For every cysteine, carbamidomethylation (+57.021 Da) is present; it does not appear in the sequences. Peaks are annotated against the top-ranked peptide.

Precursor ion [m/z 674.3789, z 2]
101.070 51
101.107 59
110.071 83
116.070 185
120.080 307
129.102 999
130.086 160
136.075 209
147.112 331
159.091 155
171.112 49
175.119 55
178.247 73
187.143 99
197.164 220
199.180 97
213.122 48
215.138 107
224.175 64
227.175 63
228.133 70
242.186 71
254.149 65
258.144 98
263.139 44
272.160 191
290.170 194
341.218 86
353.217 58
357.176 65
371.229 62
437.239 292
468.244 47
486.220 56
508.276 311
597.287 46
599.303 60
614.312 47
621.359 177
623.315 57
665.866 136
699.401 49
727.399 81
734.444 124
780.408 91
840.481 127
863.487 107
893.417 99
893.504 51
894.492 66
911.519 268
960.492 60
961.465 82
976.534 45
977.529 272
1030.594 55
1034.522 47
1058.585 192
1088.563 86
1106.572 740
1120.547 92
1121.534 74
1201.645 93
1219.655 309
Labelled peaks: 147.11 = y1 +K | 290.17 = y2 +E[Methyl] | 437.24 = y3 +F | 508.28 = y4 +A | 621.36 = y5 +L | 734.44 = y6 +L | 863.49 = y7 +E | 977.53 = y8 +N | 1106.57 = y9 +E | 1219.66 = y10 +I | 242.19 = b2 +KI | 371.23 = b3 +E | 614.31 = b5 +NE | 727.40 = b6 +L | 840.48 = b7 +L | 911.52 = b8 +A | 1058.59 = b9 +F | 1201.65 = b10 +E[Methyl] | 129.10 = y1-H2O | 130.09 = y1-NH3 | 272.16 = y2-H2O | 1088.56 = y9-H2O | 224.18 = b2-H2O | 353.22 = b3-H2O | 468.24 = b4-NH3 | 597.29 = b5-NH3 | 893.50 = b8-H2O | 894.49 = b8-NH3 | 101.11 = a1 | 699.40 = a6 | 1030.59 = a9 | 665.87 = parent-NH3(2+) | 199.18 = internal LL-CO | 227.18 = internal LL | 357.18 = internal IEN | 486.22 = internal IENE | 120.08 = imm. F
Leading candidate: KIENELLAFE[Methyl]K (high)
Mods: methylation on E10
Molecular formula: C62H102N14O19
Theoretical neutral mass: 1346.7446 Da
Precursor mass error: -1.0 ppm
Share of listed intensity explained: 73%
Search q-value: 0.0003

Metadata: The sample was obtained from Prevotella intermedia ATCC 25611 = DSM 20706. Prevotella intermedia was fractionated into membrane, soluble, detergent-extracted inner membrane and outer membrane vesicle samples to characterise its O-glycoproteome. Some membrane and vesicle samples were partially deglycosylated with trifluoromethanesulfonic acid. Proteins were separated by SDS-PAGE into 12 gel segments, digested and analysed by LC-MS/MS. Proteins were digested with trypsin. MS used: Orbitrap Fusion Lumos.